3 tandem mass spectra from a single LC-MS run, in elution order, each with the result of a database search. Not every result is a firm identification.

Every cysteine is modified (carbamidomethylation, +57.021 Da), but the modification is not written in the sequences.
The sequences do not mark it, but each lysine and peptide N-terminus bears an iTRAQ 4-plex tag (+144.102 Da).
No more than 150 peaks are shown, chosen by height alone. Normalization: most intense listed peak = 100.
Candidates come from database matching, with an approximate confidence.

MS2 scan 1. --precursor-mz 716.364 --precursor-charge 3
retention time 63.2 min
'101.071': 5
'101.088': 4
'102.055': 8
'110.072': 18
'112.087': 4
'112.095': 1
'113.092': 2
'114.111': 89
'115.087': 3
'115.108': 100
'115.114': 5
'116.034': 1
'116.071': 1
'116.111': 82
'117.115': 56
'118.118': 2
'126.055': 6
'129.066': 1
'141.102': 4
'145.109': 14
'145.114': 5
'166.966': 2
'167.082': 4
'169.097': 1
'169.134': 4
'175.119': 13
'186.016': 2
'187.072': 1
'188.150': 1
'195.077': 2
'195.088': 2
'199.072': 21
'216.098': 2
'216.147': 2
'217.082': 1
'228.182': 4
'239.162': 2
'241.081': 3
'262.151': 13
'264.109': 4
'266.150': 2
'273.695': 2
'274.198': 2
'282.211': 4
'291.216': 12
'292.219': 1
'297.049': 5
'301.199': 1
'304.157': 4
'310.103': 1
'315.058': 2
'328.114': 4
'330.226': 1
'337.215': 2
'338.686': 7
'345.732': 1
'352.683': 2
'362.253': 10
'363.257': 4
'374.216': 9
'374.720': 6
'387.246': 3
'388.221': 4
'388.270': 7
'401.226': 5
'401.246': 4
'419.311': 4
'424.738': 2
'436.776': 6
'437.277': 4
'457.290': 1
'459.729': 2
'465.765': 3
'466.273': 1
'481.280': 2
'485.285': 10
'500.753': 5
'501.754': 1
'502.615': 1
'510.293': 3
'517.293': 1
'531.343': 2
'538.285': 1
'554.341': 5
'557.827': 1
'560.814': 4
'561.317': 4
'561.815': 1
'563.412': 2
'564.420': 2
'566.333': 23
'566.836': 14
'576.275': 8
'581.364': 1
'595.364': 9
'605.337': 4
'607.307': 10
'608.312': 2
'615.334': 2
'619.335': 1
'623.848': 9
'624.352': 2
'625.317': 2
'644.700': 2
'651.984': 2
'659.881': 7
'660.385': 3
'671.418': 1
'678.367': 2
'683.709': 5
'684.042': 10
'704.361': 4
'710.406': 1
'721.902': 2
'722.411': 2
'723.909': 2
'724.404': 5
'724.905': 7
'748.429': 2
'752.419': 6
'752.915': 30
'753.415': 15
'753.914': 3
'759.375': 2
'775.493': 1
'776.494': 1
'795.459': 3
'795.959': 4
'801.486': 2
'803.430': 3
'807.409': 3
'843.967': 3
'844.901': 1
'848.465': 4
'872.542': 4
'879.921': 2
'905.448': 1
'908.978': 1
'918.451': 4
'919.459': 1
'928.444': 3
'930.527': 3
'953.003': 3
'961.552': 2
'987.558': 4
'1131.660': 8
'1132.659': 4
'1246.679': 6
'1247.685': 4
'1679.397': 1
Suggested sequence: unknown

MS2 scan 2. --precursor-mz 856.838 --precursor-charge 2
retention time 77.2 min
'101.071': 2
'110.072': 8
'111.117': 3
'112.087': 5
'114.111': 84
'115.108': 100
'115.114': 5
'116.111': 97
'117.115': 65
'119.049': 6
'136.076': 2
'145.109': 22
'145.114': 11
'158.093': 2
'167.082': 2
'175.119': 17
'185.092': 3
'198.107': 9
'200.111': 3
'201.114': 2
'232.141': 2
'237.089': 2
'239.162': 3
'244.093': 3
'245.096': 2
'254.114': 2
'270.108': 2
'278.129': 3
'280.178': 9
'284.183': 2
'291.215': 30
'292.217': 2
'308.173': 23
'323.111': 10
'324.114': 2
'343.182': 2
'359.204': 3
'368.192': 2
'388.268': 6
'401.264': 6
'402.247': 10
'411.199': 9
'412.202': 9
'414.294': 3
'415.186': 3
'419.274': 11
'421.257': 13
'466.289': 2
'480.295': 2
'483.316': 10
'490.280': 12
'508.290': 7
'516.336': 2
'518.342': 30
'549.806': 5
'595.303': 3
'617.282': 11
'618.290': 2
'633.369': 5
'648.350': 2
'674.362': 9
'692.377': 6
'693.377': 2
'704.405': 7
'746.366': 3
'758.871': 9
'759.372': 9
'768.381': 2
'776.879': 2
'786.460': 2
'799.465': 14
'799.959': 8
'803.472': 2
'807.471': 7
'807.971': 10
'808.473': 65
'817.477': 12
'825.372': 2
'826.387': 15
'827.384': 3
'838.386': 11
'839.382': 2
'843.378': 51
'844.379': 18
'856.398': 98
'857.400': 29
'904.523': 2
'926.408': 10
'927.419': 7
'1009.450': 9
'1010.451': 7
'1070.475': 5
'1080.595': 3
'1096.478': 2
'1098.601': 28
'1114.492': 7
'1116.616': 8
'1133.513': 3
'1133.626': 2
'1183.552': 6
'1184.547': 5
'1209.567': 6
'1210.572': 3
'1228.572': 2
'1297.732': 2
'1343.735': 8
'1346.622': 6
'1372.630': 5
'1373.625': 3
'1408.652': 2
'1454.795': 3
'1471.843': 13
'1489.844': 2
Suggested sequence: unassigned

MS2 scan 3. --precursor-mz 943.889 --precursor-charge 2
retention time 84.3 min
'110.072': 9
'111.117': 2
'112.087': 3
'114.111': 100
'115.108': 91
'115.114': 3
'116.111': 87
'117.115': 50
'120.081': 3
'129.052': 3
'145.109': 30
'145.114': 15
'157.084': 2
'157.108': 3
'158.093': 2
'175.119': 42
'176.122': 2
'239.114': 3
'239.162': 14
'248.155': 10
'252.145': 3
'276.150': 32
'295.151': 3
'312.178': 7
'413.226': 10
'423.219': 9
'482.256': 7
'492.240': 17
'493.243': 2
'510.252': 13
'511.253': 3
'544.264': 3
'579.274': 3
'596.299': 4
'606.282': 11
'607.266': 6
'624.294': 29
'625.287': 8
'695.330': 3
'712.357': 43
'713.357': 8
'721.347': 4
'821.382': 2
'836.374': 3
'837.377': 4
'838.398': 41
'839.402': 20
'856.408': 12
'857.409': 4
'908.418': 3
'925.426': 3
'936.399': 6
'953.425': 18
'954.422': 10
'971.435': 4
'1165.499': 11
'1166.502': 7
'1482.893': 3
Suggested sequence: MFSNPDNGS[Phospho]PAMTHR as its M+1 isotope
Certainty: strong, 90%
Next best: nothing close
Molecular formula: C72[13C]3H117N23[15N]O27PS2
Monoisotopic mass: 1884.7770 Da
Cleavages seen: 11 of 14
Order not shown by the fragments: N7-S9, P10-A11
Fragment ions: 110.072 imm H | 112.087 imm R-NH3 | 114.111 tag reporter | 115.108 tag reporter | 115.114 tag reporter | 116.111 tag reporter | 117.115 tag reporter | 120.081 imm F | 145.109 intact tag | 157.108 y1-H2O | 158.093 y1-NH3 | 175.119 y1 | 176.122 y1+i | 239.114 internal TH | 248.155 a1 | 276.150 b1 | 295.151 y2-NH3 | 312.178 y2 | 413.226 y3 | 423.219 b2 | 482.256 a3 | 492.240 b3-H2O | 493.243 b3-H2O+i | 510.252 b3 | 511.253 b3+i | 544.264 y4 | 596.299 a4 | 606.282 b4-H2O | 607.266 b4-NH3 | 624.294 b4 | 695.330 y6-NH3 | 712.357 y6 | 713.357 y6+i | 721.347 b5 | 836.374 b6 | 837.377 b6+i | 838.398 y8-H3PO4 | 839.402 y8-H3PO4+i

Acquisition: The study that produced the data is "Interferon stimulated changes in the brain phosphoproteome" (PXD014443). Sample from Mus musculus. Sample details: material: primary astrocytes; extract: singly phosphorylated peptides; fraction: 2. The peptides come from proteins digested with trypsin. Source instrument: Q Exactive.